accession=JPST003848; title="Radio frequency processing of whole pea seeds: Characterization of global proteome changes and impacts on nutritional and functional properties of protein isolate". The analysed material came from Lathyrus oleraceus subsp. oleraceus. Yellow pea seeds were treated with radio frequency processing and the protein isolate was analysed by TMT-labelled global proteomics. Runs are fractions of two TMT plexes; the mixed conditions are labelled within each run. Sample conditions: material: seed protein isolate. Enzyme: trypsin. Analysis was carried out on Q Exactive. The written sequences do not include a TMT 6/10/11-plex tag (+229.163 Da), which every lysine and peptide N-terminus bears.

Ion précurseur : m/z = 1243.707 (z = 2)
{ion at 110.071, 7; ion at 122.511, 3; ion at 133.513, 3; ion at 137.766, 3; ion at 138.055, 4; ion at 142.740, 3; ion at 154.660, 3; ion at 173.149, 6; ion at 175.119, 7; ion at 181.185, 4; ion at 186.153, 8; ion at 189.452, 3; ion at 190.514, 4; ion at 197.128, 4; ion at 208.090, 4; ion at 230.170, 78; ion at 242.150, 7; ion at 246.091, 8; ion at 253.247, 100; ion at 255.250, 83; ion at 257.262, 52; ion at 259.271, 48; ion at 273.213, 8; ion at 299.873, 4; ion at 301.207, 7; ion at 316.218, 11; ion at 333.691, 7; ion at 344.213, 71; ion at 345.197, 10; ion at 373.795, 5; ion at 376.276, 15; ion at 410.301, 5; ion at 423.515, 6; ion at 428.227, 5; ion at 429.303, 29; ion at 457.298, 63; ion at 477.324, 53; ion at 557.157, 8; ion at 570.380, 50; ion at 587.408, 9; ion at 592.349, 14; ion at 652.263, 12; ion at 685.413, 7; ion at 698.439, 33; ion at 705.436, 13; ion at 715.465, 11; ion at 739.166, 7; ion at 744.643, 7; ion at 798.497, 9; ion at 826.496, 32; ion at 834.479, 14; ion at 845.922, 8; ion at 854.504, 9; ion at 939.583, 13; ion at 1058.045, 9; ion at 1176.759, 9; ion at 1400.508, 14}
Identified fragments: 376.276 is y1 | 477.324 is y2 | 592.349 is y3 | 705.436 is y4 | 834.479 is y5 | 344.213 is b1 | 457.298 is b2 | 570.380 is b3 | 698.439 is b4 | 826.496 is b5 | 939.583 is b6 | 316.218 is a1 | 429.303 is a2 | 230.170 is tag ion
Suggested sequence: NILQQLQNMNLIELDTK [0.99]
Modifications: only the fixed ones
Monoisotopic mass: 2485.3980 Da
Intensity explained: 48%
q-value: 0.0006
From protein: Protein component of the small (40S) ribosomal subunit (KIW84_044808, A0A9D5ATF0)
Location: 103-119
Protein's organism: Pisum sativum
Neutral mass: 2485.399 Da
Order not shown by the fragments: Q7-I12